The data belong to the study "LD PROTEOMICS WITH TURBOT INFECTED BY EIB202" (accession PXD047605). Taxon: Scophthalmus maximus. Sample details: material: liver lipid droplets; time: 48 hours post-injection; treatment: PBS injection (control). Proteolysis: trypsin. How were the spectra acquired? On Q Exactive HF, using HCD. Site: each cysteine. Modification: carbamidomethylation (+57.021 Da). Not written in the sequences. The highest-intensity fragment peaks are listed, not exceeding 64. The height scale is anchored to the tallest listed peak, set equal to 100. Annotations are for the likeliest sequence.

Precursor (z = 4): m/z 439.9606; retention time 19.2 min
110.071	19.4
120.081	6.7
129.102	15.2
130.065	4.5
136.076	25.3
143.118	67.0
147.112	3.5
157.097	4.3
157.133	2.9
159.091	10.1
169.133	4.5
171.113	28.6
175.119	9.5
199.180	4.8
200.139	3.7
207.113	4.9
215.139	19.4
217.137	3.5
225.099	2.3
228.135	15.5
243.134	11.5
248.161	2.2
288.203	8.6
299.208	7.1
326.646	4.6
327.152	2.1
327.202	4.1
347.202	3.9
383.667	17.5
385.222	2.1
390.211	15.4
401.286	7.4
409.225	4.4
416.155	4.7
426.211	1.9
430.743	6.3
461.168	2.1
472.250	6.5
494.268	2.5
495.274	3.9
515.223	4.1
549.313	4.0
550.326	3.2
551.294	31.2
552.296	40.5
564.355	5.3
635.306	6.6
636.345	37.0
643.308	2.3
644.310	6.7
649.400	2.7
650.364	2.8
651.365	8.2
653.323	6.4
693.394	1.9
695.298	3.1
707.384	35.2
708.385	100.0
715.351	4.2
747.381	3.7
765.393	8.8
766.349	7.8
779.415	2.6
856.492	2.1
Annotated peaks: y1 +K (147.112), y2 +T (248.161), y3 +H (385.222), y4 +S (472.250), y6 +GW (715.351), b3 +HYD (416.155), b4 +V (515.223), b5++ +H (326.646), b6++ +N (383.667), y1-H2O (129.102), imm(H) (110.071), imm(Y) (136.076), imm(W) (159.091)
Proposed peptide: HYDVHNLYGWSHTK
Certainty: fairly high
Modifications: none; Elemental formula: C81H109N23O22; Mass error: +0.9 ppm; Share of listed intensity explained: 17%; Precursor neutral mass: 1755.813 Da; Residues whose order the peaks leave open: H1-D3, L7-Y8, G9-W10